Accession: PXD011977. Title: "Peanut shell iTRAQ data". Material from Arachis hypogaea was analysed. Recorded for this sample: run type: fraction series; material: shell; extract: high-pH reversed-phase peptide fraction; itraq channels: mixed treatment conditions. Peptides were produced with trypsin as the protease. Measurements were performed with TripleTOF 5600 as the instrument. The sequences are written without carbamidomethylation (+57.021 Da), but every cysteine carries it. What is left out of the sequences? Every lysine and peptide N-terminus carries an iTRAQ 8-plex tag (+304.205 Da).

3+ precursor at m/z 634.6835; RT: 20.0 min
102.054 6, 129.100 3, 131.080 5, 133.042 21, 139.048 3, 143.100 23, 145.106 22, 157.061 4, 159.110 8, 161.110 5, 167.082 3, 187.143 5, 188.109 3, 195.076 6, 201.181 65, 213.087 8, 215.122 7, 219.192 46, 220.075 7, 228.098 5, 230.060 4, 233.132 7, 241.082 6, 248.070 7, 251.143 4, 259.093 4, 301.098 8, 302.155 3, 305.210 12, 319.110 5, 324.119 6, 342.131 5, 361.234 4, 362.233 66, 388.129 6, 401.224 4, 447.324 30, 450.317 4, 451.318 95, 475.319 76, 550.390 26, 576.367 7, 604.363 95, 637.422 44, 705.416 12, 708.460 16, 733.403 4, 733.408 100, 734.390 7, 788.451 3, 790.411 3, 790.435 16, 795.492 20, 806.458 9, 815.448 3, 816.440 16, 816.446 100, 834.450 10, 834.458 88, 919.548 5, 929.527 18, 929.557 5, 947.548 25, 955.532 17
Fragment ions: 451.318 (y1+ +K), 550.390 (y2+ +V), 637.422 (y3+ +S), 708.460 (y4+ +A), 795.492 (y5+ +S), 955.532 (y6+ +C), 362.233 (b1+ +G), 475.319 (b2+ +I), 604.363 (b3+ +E), 733.403 (b4+ +E), 834.450 (b5+ +T), 947.548 (b6+ +I), 816.440 (b5-H2O+), 929.527 (b6-H2O+), 447.324 (a2+), 576.367 (a3+), 705.416 (a4+), 806.458 (a5+), 919.548 (a6+), 220.075 (CS-CO internal), 230.060 (CS-H2O internal), 241.082 (EE-H2O internal), 248.070 (CS internal), 259.093 (EE internal), 301.098 (CSA-H2O internal), 319.110 (CSA internal), 102.054 (Imm-E), 133.042 (Imm-C(cam))
Candidate sequences:
#1 GIEETICSASVK | almost certain
Formula: C67[13C]14H140N20[15N]2O27S | Precursor error: -5.4 ppm | Bond coverage: 11 of 11 | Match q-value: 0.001 | Neutral mass: 1901.029 Da | Specificity: one end was not made by the enzyme